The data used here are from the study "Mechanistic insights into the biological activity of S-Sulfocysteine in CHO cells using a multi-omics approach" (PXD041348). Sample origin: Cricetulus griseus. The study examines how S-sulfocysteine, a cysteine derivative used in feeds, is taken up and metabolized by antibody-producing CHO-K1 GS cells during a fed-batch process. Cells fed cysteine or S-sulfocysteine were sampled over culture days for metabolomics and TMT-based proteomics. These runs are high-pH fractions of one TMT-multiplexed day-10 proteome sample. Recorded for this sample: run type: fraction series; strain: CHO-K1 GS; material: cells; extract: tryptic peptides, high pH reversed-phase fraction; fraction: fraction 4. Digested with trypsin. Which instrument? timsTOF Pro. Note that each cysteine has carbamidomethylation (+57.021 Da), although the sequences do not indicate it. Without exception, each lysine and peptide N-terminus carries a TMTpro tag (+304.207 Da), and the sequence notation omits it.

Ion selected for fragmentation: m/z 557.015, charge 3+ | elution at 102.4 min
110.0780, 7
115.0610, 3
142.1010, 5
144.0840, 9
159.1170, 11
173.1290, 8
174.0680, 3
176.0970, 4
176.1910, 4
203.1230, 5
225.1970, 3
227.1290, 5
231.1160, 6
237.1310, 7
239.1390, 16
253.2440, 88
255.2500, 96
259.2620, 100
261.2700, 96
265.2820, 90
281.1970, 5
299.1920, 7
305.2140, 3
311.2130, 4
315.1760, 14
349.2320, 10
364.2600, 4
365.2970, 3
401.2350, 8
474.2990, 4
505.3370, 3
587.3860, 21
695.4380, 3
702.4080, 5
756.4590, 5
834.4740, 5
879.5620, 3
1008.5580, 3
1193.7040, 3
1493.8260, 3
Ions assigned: 474.2990 [y(4)+]; 587.3860 [y(5)+]; 702.4080 [y(6)+]; 305.2140 [tag ion]
ID: KVMDLSIVR, very likely, 90%
Modified residues: only the fixed ones
Formula: C62[13C]14H135N15[15N]4O19S
Theoretical neutral mass: 1668.0253 Da
Bond coverage: 3 of 8
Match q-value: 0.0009
Precursor neutral mass: 1668.023 Da
Stretches of unproven order: K1-M3, S6-R9